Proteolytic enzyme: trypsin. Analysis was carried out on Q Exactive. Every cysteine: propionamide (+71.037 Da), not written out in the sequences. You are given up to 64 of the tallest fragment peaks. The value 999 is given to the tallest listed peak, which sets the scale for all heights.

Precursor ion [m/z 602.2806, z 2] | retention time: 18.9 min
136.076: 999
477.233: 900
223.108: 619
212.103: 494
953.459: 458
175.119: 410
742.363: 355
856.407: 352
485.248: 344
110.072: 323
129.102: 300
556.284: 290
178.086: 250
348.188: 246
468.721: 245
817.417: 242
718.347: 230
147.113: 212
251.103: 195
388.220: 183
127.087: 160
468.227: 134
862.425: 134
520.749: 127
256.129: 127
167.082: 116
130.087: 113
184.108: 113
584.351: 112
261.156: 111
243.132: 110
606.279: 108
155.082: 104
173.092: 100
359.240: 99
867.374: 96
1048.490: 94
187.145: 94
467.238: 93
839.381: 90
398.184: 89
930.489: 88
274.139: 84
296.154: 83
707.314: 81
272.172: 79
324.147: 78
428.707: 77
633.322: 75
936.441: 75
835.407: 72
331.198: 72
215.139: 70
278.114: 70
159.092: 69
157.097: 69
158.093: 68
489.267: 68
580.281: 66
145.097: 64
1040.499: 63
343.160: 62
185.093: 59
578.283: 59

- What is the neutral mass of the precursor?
  Mass (neutral) 1202.547 Da, computed as (m/z − 1.00728) × 2.

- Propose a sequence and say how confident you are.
  YSPNWAHSNK
Confidence in the match: near certain, 99%

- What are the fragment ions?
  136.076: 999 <imm Y>
477.233: 900 <y8^2>
223.108: 619 <a2>
212.103: 494 <none>
953.459: 458 <y8>
175.119: 410 <none>
742.363: 355 <y6>
856.407: 352 <y7>
485.248: 344 <y4>
110.072: 323 <imm H>
129.102: 300 <y1-H2O>
556.284: 290 <y5>
178.086: 250 <none>
348.188: 246 <y3>
468.721: 245 <y8-NH3^2>
817.417: 242 <none>
718.347: 230 <none>
147.113: 212 <y1>
251.103: 195 <b2>
388.220: 183 <none>
127.087: 160 <none>
468.227: 134 <none>
862.425: 134 <none>
520.749: 127 <y9^2>
256.129: 127 <none>
167.082: 116 <internal SP-H2O>
130.087: 113 <y1-NH3>
184.108: 113 <none>
584.351: 112 <none>
261.156: 111 <y2>
243.132: 110 <none>
606.279: 108 <internal PNWAH>
155.082: 104 <none>
173.092: 100 <none>
359.240: 99 <none>
867.374: 96 <none>
1048.490: 94 <none>
187.145: 94 <none>
467.238: 93 <y4-H2O>
839.381: 90 <y7-NH3>
398.184: 89 <internal PNW>
930.489: 88 <none>
274.139: 84 <none>
296.154: 83 <none>
707.314: 81 <none>
272.172: 79 <none>
324.147: 78 <none>
428.707: 77 <y7^2>
633.322: 75 <none>
936.441: 75 <y8-NH3>
835.407: 72 <none>
331.198: 72 <none>
215.139: 70 <none>
278.114: 70 <none>
159.092: 69 <imm W>
157.097: 69 <internal SP-CO>
158.093: 68 <none>
489.267: 68 <none>
580.281: 66 <none>
145.097: 64 <none>
1040.499: 63 <y9>
343.160: 62 <none>
185.093: 59 <internal SP>
578.283: 59 <none>
Likely interfering peptide: GPGETQLETDR [z=2] - b2 = 155.082, y1 = 175.119, b3 = 212.103, y5 = 633.322, y7 = 862.425, y9 = 1048.490